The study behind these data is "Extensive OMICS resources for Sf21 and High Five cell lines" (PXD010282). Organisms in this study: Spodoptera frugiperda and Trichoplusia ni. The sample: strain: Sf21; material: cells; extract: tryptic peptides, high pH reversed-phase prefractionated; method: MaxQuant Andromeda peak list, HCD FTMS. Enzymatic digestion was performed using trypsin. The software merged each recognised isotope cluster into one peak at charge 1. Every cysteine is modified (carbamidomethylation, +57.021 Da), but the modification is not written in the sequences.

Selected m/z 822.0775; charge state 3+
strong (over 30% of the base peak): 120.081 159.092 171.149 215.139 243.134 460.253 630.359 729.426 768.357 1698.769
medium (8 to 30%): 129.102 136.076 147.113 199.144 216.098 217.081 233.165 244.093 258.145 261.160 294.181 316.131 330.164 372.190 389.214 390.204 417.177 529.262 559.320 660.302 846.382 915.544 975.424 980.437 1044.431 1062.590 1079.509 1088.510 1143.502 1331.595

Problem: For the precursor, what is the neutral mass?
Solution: That works out to 2463.211 Da: (m/z − 1.00728) × 3.

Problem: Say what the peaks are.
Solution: immonium F 120.08, y1-H2O 129.10, y1 147.11, immonium W 159.09, int(VV-CO) 171.15, int(VV) 199.14, int(EI-CO) 215.14, int(NE-CO) 216.10, int(EI) 243.13, int(NE) 244.09, y2-NH3 258.15, int(WE) 316.13, y3-NH3 372.19, y3 389.21, int(DVAM) 417.18, y4 460.25, b5 529.26, y5 559.32, y6 630.36, b6 660.30, y7 729.43, b7 846.38, b8 975.42, y10 1062.59, b9 1088.51, b11 1331.60

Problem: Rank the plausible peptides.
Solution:
  KDDVAMWEINEAFSVVAVANQK 99%

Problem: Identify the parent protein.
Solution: acetyl-CoA C-acetyltransferase (LOC118276445, A0A2H1V442, Spodoptera frugiperda), residues 339 to 360.